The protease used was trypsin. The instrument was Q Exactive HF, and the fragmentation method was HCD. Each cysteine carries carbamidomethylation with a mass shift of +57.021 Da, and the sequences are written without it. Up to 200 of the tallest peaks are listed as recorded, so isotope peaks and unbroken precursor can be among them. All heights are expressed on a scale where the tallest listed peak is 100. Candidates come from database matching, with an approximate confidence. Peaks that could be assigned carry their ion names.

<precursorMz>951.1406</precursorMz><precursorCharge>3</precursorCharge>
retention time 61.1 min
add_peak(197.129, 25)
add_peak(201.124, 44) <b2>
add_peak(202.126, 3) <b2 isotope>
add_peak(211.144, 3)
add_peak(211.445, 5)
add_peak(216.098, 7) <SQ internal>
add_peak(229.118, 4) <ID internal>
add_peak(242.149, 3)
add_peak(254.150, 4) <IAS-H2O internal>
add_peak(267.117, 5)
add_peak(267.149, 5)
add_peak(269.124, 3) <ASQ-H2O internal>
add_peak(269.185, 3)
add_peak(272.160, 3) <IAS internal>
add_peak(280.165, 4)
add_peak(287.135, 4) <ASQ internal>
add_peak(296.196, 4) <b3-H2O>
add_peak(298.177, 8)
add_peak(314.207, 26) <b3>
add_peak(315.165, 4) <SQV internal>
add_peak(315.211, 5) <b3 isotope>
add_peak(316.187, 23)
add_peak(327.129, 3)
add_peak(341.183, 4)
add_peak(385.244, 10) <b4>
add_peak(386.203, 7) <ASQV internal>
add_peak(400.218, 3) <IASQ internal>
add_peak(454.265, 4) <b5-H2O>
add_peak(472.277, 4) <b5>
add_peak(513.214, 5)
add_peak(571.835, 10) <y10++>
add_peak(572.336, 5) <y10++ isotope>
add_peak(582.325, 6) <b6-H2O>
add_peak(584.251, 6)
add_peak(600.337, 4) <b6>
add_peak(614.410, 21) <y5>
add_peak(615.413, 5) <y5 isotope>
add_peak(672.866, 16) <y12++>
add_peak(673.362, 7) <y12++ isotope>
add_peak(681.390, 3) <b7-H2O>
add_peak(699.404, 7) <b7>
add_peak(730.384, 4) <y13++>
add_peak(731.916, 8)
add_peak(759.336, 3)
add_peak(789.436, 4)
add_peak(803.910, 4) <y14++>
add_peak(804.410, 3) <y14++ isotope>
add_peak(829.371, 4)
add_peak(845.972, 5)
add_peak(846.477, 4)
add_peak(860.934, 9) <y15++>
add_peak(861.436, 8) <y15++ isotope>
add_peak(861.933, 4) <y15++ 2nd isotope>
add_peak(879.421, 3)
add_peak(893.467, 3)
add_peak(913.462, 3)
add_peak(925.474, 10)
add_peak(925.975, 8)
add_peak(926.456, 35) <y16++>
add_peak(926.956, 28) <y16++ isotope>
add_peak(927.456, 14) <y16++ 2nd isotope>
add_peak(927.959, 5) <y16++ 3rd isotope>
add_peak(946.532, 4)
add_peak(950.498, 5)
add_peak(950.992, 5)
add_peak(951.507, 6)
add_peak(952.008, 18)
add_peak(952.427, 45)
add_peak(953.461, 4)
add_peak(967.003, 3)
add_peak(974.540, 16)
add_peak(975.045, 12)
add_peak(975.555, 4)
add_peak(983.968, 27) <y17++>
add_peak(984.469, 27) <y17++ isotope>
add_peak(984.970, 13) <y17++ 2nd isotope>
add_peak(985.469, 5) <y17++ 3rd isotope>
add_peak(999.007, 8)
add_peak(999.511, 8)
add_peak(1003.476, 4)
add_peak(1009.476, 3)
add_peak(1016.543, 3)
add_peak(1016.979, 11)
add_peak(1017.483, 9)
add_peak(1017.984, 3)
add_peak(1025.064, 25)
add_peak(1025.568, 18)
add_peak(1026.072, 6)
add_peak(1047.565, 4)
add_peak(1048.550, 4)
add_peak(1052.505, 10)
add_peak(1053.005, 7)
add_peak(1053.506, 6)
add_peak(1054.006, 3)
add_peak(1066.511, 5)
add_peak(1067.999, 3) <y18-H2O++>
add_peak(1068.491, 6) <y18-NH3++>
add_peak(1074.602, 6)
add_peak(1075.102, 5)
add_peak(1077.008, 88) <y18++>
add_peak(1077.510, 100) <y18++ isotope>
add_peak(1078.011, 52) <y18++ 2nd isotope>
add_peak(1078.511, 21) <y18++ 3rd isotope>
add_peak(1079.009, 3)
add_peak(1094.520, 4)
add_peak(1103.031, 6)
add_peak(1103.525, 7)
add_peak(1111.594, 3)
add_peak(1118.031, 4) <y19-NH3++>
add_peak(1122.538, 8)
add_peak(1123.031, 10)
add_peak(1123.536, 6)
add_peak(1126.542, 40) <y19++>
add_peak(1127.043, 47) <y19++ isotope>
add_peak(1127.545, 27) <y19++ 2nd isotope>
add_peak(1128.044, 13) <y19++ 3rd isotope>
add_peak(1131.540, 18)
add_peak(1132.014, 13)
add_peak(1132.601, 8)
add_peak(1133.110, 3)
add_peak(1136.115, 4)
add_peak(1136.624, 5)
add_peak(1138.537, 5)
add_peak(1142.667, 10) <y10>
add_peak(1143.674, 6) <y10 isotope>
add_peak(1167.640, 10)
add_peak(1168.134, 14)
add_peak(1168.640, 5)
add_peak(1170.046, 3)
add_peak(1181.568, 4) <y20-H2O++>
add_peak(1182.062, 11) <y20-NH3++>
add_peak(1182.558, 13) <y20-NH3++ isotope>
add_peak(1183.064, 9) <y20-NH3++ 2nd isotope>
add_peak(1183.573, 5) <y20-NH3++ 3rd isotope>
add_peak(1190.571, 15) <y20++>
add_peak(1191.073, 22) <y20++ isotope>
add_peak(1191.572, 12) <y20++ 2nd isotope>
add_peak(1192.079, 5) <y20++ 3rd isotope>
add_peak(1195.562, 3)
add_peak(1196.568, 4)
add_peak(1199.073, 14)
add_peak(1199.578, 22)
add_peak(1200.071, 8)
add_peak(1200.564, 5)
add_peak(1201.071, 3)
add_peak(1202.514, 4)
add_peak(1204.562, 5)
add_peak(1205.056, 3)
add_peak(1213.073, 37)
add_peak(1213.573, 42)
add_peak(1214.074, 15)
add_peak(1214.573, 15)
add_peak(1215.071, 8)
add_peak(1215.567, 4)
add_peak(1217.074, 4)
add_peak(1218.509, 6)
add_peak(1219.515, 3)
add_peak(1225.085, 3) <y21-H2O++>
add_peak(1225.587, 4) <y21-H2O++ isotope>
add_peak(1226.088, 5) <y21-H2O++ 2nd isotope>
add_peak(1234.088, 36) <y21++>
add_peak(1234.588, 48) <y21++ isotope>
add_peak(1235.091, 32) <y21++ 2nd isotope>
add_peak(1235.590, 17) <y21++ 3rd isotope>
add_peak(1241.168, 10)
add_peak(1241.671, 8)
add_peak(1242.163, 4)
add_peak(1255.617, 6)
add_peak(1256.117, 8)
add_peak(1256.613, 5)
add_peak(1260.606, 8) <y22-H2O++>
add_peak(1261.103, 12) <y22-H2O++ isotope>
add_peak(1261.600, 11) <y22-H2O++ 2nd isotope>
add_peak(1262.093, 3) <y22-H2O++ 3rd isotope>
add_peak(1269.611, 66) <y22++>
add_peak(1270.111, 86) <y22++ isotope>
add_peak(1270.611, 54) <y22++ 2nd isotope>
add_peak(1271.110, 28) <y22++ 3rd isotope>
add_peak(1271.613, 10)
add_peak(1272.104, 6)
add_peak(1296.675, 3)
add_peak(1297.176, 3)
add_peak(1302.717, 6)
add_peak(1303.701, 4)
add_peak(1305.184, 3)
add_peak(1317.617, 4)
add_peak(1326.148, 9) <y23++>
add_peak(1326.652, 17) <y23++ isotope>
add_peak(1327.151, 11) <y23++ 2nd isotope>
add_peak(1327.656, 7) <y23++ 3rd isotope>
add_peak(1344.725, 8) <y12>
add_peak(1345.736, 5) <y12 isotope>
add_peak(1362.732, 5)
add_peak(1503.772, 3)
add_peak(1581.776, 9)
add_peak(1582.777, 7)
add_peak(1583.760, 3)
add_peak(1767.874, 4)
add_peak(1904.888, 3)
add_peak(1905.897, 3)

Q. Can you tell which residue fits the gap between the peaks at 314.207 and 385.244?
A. With a residue mass of 71.037, alanine (A) matches the gap of 71.037.

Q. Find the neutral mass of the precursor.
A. A neutral mass of 2850.400 Da follows from (m/z − 1.00728) × 3.

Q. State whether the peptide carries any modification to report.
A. No reportable modification.

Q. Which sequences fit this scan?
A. SLIASQVWDMNFDSDSNVIDVAIRR
Conf.: 0.99
Could also be: none found

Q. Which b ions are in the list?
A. b2, b3, b4, b5, b6 and b7.

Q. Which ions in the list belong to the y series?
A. y5, y10, y12, y13, y14, y15, y16, y17, y18, y19, y20, y21, y22 and y23.

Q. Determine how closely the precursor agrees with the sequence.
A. Calculated m/z: 951.1396; error: +1.0 ppm.